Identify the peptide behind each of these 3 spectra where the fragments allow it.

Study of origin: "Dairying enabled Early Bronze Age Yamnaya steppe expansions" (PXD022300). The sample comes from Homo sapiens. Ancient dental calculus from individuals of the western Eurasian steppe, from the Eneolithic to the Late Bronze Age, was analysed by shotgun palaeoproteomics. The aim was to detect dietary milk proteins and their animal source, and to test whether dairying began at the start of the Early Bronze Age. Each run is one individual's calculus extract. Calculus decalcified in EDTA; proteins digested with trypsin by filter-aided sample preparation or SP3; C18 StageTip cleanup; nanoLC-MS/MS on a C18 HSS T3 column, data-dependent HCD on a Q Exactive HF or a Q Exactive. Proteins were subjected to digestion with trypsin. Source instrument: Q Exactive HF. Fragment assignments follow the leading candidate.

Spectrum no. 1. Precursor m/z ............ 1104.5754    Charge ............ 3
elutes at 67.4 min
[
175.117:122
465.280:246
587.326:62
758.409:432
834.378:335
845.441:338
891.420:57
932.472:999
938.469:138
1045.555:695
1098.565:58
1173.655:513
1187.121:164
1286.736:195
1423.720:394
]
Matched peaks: 175.12 (y1 +R), 758.41 (y7), 845.44 (y8 +S), 932.47 (y9 +S), 1045.56 (y10 +L), 1173.66 (y11 +K), 587.33 (y11(2+)), 1286.74 (y12 +I), 1187.12 (y22(2+)), 1423.72 (y26(2+)), 465.28 (b4), 938.47 (b8), 834.38 (b15(2+)), 1098.57 (prec-NH3(3+))
Suggested sequence: IITHPNFN(+0.98)GNTLDNDIMLIKLSSPATLNSR with an M+1 precursor (85%) or IITHPN(+0.98)FNGNTLDNDIMLIKLSSPATLNSR with an M+1 precursor (5%)
Calculated monoisotopic mass: 3309.7027 Da; Matched intensity: 99%; Bond coverage: 10 of 29; Species: Sus scrofa; Precursor neutral mass: 3310.704 Da (M+1 peak); Residues the ladder does not order: I1-H4, P5-N8, G9-D15, I16-L18, P24-S29

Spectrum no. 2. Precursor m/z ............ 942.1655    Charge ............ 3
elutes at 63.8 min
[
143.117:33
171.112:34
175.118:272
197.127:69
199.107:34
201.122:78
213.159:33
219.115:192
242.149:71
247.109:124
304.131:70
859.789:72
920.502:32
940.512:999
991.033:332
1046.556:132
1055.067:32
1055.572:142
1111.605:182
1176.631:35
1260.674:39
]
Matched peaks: none
Suggested sequence: not identified
Precursor neutral mass: 2823.475 Da

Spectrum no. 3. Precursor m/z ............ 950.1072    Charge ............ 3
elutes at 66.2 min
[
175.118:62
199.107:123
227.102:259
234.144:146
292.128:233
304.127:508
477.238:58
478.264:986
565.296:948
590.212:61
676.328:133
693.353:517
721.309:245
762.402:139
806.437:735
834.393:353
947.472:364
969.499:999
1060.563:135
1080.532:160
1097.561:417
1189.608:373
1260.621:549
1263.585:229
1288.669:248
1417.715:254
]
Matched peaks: 234.14 (y2 +SK), 478.26 (y4 +PF), 565.30 (y5 +S), 693.35 (y6 +Q), 806.44 (y7 +L), 969.50 (y8 +Y), 1097.56 (y9 +Q), 1260.62 (y10 +Y), 1263.59 (y20(2+)), 676.33 (y6-NH3), 1080.53 (y9-NH3), 304.13 (b3-H2O), 199.11 (internal-PE-CO), 227.10 (internal-PE), 292.13 (internal-YQ)
Suggested sequence: SSFPETM(+15.99)NKWN(+0.98)TFYQYLQSPFSK with an M+1 precursor (50%) or SSFPETM(+15.99)N(+0.98)KWNTFYQYLQSPFSK with an M+1 precursor (40%)
Species: Homo sapiens; Precursor neutral mass: 2847.300 Da (M+1 peak)